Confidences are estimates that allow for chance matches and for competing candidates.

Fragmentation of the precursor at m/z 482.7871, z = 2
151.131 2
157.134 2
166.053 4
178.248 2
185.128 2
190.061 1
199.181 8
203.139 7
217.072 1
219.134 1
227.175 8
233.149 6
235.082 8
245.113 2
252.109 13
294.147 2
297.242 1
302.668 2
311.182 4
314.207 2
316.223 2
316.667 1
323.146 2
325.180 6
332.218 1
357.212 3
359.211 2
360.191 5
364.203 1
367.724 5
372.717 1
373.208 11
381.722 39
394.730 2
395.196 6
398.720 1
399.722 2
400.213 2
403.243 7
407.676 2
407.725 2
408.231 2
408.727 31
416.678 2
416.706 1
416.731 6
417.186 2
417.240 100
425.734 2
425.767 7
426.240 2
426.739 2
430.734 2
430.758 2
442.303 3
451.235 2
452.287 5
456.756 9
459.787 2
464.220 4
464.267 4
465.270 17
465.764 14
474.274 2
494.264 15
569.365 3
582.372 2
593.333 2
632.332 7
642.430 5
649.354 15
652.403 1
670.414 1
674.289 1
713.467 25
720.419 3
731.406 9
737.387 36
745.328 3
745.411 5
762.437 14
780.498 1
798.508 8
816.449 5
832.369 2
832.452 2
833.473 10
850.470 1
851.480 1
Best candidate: NHARGILAI
Reliability: confident, 99%
Close rivals: none in contention
Modified residues: none; Calculated monoisotopic mass: 963.5614 Da; Matched intensity: 58%; Backbone bonds with an ion: 6 of 8; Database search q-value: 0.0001; Protein: Protein transport protein Sec31A (SEC31A, O94979); Protein positions: 258-266; Species: Homo sapiens
Assignments: y2 (203.139); y3 (316.223); y6 (642.430); y7 (713.467); y8++ (425.767); b2 (252.109); b3 (323.146); b6 (649.354); b6++ (325.180); b7 (762.437); b7++ (381.722); b8 (833.473); b8++ (417.240); y2-H2O (185.128); b2-NH3 (235.082); b6-NH3 (632.332); b6-NH3++ (316.667); b7-NH3 (745.411); b7-H2O++ (372.717); b7-NH3++ (373.208); b8-NH3 (816.449); b8-H2O++ (408.231); b8-NH3++ (408.727); prec-NH3++ (474.274); int IL-CO (199.181); int IL (227.175)

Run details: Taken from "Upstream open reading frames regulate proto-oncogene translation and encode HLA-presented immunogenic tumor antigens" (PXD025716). The sample material stems from Homo sapiens. Experimental condition: material: CD34-enriched hematopoietic progenitor cells from mobilized blood; clinical group: benign (no hematological malignancy); extract: HLA class I peptides (W6/32 immunoaffinity); method: nano-LC-MS/MS, Orbitrap Fusion Lumos, CID, positive. The peptides were measured without protease digestion. Fragmentation by CID.